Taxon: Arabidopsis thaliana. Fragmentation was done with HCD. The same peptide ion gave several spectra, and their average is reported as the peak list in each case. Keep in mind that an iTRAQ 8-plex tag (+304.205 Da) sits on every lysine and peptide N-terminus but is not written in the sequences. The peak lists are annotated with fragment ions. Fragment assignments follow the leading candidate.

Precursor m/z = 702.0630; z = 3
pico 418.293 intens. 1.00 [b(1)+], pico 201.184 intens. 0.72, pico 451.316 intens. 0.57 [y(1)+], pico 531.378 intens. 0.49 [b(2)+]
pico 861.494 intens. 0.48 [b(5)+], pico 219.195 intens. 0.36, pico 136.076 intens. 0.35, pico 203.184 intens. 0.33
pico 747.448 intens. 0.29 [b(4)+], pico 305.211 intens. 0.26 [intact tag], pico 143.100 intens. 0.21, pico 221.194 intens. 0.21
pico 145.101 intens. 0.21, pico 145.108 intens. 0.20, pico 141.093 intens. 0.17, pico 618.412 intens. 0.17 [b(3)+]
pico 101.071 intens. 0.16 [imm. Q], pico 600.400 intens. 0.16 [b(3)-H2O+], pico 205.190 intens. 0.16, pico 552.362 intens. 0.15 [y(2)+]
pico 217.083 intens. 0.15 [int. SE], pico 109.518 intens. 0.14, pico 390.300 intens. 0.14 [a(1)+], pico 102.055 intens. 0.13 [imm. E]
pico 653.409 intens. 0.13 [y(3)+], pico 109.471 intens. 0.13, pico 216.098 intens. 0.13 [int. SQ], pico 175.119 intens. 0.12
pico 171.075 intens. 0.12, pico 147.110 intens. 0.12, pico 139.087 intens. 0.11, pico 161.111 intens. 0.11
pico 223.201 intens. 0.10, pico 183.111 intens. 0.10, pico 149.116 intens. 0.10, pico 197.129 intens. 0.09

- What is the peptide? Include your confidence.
  LLSENFSQLDTTK (near certain)

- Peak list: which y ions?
  y1, y2 and y3.